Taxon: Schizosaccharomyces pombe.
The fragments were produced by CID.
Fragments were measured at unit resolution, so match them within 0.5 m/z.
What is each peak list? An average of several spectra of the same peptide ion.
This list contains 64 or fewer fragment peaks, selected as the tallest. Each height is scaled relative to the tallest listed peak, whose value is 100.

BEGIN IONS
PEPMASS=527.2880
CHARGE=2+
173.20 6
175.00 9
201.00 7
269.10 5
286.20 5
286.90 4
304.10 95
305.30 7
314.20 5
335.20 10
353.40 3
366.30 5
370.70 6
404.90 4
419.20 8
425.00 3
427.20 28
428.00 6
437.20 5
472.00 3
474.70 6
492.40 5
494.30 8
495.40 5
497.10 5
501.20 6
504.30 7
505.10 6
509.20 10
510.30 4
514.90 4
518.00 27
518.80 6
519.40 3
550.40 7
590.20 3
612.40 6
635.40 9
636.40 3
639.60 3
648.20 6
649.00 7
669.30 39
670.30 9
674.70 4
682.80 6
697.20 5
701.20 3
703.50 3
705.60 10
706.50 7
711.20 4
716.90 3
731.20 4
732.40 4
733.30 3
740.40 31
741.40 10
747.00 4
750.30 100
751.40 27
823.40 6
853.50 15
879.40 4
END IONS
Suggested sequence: SLLAHLDER
Assignment confidence: 0.99
Calculated monoisotopic mass: 1052.5615 Da | Matched intensity: 68% | Bond coverage: 6 of 8 | Source protein: Signal recognition particle subunit srp72 (srp72, O59787) | Residues the ladder does not order: S1-L2, H5-L6
What each peak is: 173.20 a(2)+, 175.00 y(1)+, 201.00 b(2)+, 304.10 y(2)+, 314.20 b(3)+, 335.20 y(5)++, 419.20 y(3)+, 427.20 y(7)++, 504.30 b(5)-H2O+, 518.00 p-H2O++, 635.40 b(6)+, 636.40 b(6)+ 13C, 669.30 y(5)+, 670.30 y(5)+ 13C, 732.40 b(7)-H2O+, 740.40 y(6)+, 741.40 y(6)+ 13C, 750.30 b(7)+, 751.40 b(7)+ 13C, 853.50 y(7)+, 879.40 b(8)+